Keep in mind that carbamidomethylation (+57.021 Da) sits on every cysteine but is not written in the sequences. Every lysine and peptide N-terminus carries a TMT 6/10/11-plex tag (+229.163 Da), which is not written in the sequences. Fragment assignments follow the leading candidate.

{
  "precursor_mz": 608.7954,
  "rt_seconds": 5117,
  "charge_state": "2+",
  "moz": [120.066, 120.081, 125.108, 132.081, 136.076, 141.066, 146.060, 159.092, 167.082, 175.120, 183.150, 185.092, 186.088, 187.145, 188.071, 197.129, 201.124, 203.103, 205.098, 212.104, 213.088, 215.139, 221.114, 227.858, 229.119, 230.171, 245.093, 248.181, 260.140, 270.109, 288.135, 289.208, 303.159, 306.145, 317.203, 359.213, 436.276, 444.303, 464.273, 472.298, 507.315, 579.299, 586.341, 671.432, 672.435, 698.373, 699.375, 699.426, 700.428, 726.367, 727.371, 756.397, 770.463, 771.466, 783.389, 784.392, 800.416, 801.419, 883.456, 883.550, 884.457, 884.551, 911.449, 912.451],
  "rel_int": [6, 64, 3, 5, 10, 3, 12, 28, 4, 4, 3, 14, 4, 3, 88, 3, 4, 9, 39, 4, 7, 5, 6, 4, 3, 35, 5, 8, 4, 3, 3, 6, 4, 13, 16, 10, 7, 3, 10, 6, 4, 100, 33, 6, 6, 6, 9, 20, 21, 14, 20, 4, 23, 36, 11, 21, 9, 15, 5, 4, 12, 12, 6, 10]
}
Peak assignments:
| m/z | ion |
|---|---|
| 205.10 | y1+ +W |
| 306.15 | y2+ +T |
| 317.20 | b1+ +S |
| 464.27 | b2+ +F |
| 579.30 | b3+ +D |
| 726.37 | b4+ +F |
| 783.39 | b5+ +G |
| 911.45 | b6+ +Q |
| 288.14 | y2-H2O+ |
| 289.21 | a1+ |
| 436.28 | a2+ |
| 698.37 | a4+ |
| 883.46 | a6+ |
| 120.08 | immonium F |
| 159.09 | immonium W |
| 230.17 | cleaved tag |
ID: SFDFGQTW
ID confidence: near certain
Molecular formula: C55[13C]4H78N11[15N]O16
Calculated monoisotopic mass: 1215.5763 Da
Cleavages seen: 7 of 7
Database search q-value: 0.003
Taxon: Drosophila melanogaster
Residues the ladder does not order: none

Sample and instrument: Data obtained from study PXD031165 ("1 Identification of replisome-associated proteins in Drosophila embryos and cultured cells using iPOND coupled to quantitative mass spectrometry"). The sample is from Drosophila melanogaster. Experimental condition: extract: iPOND streptavidin pull-down of EdU-labelled nascent chromatin; multiplexed conditions: EdU pulse and thymidine chase replicates. Cleavage enzyme: trypsin. Fragmentation used: HCD.